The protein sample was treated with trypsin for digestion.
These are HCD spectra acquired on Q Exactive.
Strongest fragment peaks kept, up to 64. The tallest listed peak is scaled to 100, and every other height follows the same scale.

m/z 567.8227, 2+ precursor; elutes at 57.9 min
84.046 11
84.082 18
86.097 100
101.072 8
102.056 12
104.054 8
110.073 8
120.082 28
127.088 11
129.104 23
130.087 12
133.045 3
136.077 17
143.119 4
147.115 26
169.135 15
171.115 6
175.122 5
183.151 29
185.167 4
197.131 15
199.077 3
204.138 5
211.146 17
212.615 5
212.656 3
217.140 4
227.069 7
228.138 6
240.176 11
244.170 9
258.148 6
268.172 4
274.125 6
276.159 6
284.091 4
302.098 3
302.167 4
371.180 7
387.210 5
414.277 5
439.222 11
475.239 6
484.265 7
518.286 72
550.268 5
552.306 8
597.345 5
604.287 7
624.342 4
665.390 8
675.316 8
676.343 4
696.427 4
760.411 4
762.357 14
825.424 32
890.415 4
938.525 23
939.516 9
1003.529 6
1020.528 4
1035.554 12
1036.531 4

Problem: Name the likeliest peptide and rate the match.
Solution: VPLC[Carbamidomethyl]ILYEK (0.99)

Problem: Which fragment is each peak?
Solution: {"147.12": "y1+ +K", "276.16": "y2+ +E", "439.22": "y3+ +Y", "552.31": "y4+ +L", "665.39": "y5+ +I", "825.42": "y6+ +C[Carbamidomethyl]", "938.53": "y7+ +L", "1035.55": "y8+ +P", "518.29": "y8++", "197.13": "b2+ +VP", "696.43": "b6+", "129.10": "y1-H2O+", "130.09": "y1-NH3+", "258.15": "y2-H2O+", "169.14": "a2+", "183.15": "int(PL-CO)", "211.15": "int(PL)", "274.13": "int(LC[Carbamidomethyl])", "371.18": "int(PLC[Carbamidomethyl])", "387.21": "int(LC[Carbamidomethyl]I)", "484.27": "int(PLC[Carbamidomethyl]I)", "597.35": "int(PLC[Carbamidomethyl]IL)", "760.41": "int(PLC[Carbamidomethyl]ILY)", "84.05": "imm E-H2O", "84.08": "imm K-NH3", "86.10": "imm L/I", "102.06": "imm E", "133.05": "imm C(cam)", "136.08": "imm Y"}

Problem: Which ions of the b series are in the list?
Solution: b2 and b6.

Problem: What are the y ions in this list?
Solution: y1, y2, y3, y4, y5, y6, y7 and y8.